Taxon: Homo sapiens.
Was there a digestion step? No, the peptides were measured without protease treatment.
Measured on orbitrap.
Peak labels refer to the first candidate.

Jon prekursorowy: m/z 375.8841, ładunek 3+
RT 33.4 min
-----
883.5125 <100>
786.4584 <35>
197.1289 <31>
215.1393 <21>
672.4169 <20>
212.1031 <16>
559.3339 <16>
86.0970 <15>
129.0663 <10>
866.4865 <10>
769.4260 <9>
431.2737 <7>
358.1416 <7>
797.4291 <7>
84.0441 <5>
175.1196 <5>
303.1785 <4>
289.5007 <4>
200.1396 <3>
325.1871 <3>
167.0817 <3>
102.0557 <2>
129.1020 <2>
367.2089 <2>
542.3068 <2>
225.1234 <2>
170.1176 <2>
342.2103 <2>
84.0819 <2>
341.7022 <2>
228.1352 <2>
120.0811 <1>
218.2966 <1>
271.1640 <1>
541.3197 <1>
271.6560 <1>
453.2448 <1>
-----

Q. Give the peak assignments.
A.
  175.1196 y1
  303.1785 y2
  431.2737 y3
  559.3339 y4
  672.4169 y5
  786.4584 y6
  883.5125 y7
  541.3197 y4-18
  542.3068 y4-17
  271.6560 y4-17(2+)
  866.4865 y7-17
  225.1234 b2-18
  102.0557 a1
  215.1393 a2
  200.1396 internal NI-28
  212.1031 internal PN
  228.1352 internal NI
  325.1871 internal IPN
  453.2448 internal PNIQ
  84.0441 imm. E-18
  84.0819 imm. K-17
  86.0970 imm. L/I

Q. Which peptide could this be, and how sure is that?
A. EIPNIQKQR (99%)

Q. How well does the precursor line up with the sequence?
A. The mass error is +0.2 ppm, as the calculated m/z is 375.8840.

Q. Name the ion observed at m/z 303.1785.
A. What appears at m/z 303.1785 is y2, namely the last 2 residues (QR), charge 1+.

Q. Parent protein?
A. Rho GTPase-activating protein 17 (ARHGAP17, Q68EM7), residues 130 to 138 (shared; other genes: 1).